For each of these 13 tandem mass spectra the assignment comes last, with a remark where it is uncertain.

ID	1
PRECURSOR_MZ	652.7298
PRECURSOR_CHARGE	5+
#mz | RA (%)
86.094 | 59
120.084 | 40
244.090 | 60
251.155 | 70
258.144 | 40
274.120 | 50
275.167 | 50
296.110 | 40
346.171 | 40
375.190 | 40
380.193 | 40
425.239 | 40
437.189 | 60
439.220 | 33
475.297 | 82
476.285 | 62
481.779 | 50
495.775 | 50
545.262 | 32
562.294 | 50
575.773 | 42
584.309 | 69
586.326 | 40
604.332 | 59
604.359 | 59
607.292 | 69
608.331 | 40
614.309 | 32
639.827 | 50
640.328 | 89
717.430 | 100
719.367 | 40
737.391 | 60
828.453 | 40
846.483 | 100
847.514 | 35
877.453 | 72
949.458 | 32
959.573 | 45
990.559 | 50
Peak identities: nothing assigned
Call: none found
Precursor neutral mass: 3258.613 Da

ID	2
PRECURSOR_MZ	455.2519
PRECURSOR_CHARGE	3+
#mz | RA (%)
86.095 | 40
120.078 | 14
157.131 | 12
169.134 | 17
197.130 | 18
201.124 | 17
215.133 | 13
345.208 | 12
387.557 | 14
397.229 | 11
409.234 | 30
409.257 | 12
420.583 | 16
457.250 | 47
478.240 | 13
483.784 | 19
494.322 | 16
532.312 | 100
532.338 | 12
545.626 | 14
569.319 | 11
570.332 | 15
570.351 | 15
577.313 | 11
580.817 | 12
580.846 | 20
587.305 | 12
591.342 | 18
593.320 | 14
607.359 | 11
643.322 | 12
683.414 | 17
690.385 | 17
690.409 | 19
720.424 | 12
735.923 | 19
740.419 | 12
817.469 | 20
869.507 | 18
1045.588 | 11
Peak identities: nothing assigned
Call: no peptide assigned
Precursor neutral mass: 1362.734 Da

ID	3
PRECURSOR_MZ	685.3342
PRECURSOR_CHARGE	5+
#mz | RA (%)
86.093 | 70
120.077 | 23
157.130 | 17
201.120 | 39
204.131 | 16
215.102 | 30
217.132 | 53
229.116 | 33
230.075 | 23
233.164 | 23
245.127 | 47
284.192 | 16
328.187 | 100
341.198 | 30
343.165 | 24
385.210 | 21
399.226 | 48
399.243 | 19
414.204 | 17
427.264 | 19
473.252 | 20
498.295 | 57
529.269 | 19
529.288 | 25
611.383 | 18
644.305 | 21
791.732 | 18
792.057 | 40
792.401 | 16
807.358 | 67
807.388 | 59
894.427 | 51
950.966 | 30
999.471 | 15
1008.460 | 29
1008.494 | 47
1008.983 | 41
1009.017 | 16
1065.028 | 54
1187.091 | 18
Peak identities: nothing assigned
Call: unknown
Precursor neutral mass: 3421.635 Da

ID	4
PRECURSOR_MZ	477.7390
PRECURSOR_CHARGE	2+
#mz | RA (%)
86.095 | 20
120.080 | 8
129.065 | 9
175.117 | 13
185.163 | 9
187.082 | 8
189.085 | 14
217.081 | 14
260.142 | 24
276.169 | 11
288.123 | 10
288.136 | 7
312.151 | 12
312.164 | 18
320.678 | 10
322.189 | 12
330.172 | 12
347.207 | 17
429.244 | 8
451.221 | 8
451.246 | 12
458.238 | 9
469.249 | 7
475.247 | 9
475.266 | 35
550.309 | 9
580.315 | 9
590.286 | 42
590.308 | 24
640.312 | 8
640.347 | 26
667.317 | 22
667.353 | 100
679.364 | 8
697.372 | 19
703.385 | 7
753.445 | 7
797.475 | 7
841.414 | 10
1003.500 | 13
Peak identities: nothing assigned
Call: no peptide assigned
Precursor neutral mass: 953.463 Da

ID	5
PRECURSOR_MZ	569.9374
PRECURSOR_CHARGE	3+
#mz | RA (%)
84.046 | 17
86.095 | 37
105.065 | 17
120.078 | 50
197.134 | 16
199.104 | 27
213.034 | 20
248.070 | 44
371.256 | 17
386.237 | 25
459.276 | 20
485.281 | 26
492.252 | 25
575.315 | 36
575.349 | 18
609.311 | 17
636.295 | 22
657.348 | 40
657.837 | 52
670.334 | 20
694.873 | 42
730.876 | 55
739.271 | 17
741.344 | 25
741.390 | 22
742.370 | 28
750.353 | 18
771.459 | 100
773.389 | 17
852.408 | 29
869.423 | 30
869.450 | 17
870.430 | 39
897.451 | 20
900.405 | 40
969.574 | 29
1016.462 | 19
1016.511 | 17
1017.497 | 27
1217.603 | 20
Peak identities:
y5 670.334
y7 869.423
y8 1016.511
y11^2+ 657.348
y12^2+ 730.876
b2 248.070
y7-17 852.408
imm E-18 84.046
imm L/I 86.095
imm F 120.078
Call: SC(cam)FPSLFQAEQTHR (75%) / anything else (25%)
Precursor neutral mass: 1706.790 Da

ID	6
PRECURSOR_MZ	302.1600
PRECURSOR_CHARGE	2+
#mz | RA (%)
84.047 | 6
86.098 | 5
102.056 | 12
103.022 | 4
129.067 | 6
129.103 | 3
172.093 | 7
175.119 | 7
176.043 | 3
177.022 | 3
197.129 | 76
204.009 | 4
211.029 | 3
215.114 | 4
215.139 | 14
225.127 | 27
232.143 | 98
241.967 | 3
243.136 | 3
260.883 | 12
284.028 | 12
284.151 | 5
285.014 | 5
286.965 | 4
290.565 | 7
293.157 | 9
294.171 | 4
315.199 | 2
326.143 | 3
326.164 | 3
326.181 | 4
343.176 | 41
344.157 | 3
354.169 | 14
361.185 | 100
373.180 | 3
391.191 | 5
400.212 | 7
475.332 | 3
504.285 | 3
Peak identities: nothing assigned
Call: not identified
Precursor neutral mass: 602.305 Da

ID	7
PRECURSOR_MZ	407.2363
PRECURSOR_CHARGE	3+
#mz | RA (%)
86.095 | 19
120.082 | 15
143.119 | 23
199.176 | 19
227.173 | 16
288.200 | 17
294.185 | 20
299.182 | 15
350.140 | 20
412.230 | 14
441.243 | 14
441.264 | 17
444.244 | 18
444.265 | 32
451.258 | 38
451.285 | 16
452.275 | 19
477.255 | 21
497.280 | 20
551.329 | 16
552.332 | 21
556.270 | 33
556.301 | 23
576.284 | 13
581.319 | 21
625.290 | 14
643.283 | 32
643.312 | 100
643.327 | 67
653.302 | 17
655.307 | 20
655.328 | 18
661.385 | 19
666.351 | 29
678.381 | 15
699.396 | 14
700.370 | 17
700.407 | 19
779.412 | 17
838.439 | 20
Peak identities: nothing assigned
Call: unidentified
Precursor neutral mass: 1218.687 Da

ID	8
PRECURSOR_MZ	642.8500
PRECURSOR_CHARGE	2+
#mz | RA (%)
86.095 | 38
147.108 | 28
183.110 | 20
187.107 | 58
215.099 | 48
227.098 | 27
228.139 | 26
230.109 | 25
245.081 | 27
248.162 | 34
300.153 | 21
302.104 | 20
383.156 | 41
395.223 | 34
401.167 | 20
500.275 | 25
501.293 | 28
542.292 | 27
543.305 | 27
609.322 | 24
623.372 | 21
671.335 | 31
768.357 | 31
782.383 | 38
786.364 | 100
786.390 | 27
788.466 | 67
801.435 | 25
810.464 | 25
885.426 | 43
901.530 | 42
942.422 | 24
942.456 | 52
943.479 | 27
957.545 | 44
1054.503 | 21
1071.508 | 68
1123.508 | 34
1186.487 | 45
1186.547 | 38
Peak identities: nothing assigned
Call: unassigned
Precursor neutral mass: 1283.685 Da

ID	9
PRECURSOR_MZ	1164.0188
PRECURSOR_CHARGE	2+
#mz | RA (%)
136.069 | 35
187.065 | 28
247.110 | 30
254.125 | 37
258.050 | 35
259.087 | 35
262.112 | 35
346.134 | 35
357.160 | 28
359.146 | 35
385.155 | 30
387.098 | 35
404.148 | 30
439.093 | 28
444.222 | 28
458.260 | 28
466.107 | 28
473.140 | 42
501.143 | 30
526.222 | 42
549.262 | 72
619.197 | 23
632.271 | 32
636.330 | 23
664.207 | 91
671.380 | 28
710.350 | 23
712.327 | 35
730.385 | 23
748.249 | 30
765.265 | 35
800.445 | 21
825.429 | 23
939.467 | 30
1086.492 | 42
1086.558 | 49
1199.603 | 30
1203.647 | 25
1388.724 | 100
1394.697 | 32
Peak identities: nothing assigned
Call: no reliable match
Precursor neutral mass: 2326.023 Da

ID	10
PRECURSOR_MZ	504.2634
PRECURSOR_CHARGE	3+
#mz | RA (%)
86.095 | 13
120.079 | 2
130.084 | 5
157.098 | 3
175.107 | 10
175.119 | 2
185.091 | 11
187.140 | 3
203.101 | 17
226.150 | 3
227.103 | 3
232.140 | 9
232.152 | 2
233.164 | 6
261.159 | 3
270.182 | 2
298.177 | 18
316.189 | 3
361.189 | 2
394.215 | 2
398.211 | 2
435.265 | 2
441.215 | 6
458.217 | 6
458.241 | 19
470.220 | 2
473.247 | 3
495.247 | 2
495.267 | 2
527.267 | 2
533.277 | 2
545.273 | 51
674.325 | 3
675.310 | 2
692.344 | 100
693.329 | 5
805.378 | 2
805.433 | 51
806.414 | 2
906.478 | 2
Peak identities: nothing assigned
Call: no peptide assigned
Precursor neutral mass: 1509.768 Da

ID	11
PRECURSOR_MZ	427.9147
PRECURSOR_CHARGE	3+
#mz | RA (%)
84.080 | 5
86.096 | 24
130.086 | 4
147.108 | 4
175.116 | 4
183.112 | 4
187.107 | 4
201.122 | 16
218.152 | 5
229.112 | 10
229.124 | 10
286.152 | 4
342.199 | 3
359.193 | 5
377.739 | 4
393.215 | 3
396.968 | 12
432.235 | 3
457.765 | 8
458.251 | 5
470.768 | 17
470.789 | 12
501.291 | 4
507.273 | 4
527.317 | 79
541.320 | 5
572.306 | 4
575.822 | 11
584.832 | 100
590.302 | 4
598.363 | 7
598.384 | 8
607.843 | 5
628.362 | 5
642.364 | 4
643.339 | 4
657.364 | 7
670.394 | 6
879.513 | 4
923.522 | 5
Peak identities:
y1 175.116
y5 598.363
y6^2+ 377.739
y8^2+ 470.768
y9^2+ 527.317
y10^2+ 584.832
b3 342.199
y2-17 286.152
y8-17 923.522
y10-18^2+ 575.822
b8-17^2+ 432.235
a2 201.122
imm L/I 86.096
Call: IDLGERPVVQR (95%)
Backbone bonds with an ion: 6 of 10 | Precursor neutral mass: 1280.722 Da

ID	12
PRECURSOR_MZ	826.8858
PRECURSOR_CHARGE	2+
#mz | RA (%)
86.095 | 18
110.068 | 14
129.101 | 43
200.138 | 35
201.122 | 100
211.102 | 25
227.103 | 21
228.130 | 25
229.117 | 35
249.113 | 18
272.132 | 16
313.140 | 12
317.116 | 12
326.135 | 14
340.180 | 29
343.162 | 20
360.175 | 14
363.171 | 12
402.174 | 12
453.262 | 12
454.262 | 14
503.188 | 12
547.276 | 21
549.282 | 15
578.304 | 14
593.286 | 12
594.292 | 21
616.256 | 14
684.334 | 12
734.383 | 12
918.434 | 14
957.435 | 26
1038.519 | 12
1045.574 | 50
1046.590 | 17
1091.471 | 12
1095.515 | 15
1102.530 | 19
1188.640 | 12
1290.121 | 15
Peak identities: nothing assigned
Call: not identified
Precursor neutral mass: 1651.757 Da

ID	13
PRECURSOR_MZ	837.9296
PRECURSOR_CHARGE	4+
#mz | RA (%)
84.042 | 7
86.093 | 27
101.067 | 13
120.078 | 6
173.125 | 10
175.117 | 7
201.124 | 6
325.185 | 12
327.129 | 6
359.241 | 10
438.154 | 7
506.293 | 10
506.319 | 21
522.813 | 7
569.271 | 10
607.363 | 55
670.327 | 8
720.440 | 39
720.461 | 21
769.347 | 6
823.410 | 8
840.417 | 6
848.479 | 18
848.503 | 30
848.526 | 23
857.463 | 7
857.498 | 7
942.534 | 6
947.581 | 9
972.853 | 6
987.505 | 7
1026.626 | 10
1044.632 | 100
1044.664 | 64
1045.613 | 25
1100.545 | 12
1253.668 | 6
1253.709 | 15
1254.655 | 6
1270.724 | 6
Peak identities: nothing assigned
Call: no reliable match
Precursor neutral mass: 3347.689 Da

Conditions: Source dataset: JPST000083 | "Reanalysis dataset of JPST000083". Sample species: Homo sapiens. Proteolysis: trypsin. Acquired on TripleTOF 5600.